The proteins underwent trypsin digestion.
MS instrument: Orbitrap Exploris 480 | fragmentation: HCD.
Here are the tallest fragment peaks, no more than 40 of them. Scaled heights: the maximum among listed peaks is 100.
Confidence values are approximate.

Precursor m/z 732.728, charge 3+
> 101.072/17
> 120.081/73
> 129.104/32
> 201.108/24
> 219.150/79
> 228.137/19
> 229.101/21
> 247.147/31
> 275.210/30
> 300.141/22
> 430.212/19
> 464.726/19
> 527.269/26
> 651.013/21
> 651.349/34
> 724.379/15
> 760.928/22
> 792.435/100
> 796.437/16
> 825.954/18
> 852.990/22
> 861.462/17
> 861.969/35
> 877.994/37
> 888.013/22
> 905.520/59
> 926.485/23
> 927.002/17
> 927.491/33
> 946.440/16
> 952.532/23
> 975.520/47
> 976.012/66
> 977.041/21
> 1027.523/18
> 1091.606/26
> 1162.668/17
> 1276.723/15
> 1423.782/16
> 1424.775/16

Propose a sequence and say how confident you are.
VFPMAVQFNASVIGLTMDKK
Chance of being right: 0.99
Could also be: none

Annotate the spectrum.
immonium Q at 101.072, immonium F at 120.081, y1-H2O at 129.104, int PM-CO at 201.108, a2 at 219.150, int VQ at 228.137, int PM at 229.101, b2 at 247.147, y2 at 275.210, int PMA at 300.141, int MAVQ at 430.212, int PMAVQ at 527.269, y7 at 792.435, y15++ at 825.954, y16++ at 861.462, y8 at 905.520, y17++ at 927.002, y18++ at 975.520, y10 at 1091.606, y11 at 1162.668, y12 at 1276.723, y13 at 1423.782, y13 isotope at 1424.775

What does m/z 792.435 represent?
Ion: y7. m/z: 792.435. Corresponds to the last 7 residues (GLTMDKK), charge 1+.

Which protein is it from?
Dihydropteroate synthase, DHPS (DEACI_1300, A0A8S0XC08), residues 110 to 129.

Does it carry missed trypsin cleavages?
1, namely after K19.

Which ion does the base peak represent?
At m/z 792.435 the ion is y7, which denotes the last 7 residues (GLTMDKK), charge 1+.